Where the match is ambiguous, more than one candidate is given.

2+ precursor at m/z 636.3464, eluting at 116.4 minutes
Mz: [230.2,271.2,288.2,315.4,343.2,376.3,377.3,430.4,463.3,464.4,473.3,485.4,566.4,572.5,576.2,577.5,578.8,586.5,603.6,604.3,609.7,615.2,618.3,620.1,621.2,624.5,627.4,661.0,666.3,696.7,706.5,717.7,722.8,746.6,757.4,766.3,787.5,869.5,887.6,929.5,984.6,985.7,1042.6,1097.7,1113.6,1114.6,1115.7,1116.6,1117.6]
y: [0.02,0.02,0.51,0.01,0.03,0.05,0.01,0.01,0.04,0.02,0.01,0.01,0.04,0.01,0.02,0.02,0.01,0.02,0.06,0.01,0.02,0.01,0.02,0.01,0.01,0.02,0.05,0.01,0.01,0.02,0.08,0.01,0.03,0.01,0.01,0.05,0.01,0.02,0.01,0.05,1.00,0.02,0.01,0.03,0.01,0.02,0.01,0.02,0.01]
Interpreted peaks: 984.6 (b6+), 288.2 (y2+), 706.5 (b4+), 627.4 (precursor-H2O++), 929.5 (y7+), 566.4 (y4+), 1097.7 (b7+), 343.2 (b1+), 271.2 (y2-NH3+), 577.5 (b3+), 985.7 (b6+ M+1), 869.5 (b5+)
Peptide call: (tmt)-ISFEYDLR
Reliability: almost certain
Formula: C56[13C]4H91N12[15N]O17 | Mass error: +1.7 ppm | Explained intensity: 73% | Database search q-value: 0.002 | Organism: Homo sapiens | Observed mass: 1270.678 Da | Residues the ladder does not order: S2-F3

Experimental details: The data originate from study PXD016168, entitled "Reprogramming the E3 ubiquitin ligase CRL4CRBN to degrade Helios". The material is from Homo sapiens. The proteins were cleaved with trypsin. Recorded with CID fragmentation (instrument: Orbitrap Fusion Lumos). Low-resolution MS/MS; allow 0.5 m/z on fragment masses.